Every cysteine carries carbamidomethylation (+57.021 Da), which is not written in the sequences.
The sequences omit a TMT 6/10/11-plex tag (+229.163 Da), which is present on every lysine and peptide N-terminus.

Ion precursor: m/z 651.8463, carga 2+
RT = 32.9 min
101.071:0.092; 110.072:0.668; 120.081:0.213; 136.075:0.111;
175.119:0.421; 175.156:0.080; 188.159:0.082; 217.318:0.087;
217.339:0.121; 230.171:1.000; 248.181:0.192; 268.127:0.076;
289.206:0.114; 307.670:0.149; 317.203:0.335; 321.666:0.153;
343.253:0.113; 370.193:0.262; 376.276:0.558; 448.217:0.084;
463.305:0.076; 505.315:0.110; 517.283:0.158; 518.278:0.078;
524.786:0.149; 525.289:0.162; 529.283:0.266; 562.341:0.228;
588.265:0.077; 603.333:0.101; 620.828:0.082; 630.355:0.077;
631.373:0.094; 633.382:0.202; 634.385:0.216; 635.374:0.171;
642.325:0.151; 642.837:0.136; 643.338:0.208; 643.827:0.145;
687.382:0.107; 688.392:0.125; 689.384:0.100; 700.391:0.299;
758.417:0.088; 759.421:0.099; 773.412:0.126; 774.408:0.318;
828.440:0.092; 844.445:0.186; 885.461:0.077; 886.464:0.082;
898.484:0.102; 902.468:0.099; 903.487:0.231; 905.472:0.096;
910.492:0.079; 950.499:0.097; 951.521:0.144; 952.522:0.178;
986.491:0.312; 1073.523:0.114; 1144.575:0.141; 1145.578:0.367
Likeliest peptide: SPDMLAHFR
Probability: 0.98
Could also be: -
Precursor mass error: +2.1 ppm
Matched intensity: 38%
Backbone bonds with an ion: 5 of 8
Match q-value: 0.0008
Protein: AP-1 complex subunit gamma (Ap1g1, A0A8I5Y697)
Precursor neutral mass: 1301.678 Da
Fragment assignments:
imm H 110.072
imm F 120.081
y1 175.119
whole tag 230.171
a1 289.206
b1 317.203
b3 529.283
prec-H2O++ 642.837
prec-NH3++ 643.338
b5 773.412
y6 774.408
b6 844.445
y8 986.491

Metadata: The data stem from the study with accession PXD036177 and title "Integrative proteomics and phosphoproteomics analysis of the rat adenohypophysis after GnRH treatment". The sample was sourced from Rattus norvegicus. Conditions of this sample: material: adenohypophysis; multiplexed conditions: negative control and GnRH (gonadorelin) treated. Digestion enzyme: trypsin. For these measurements the instrument was Q Exactive HF and fragmentation was done by HCD.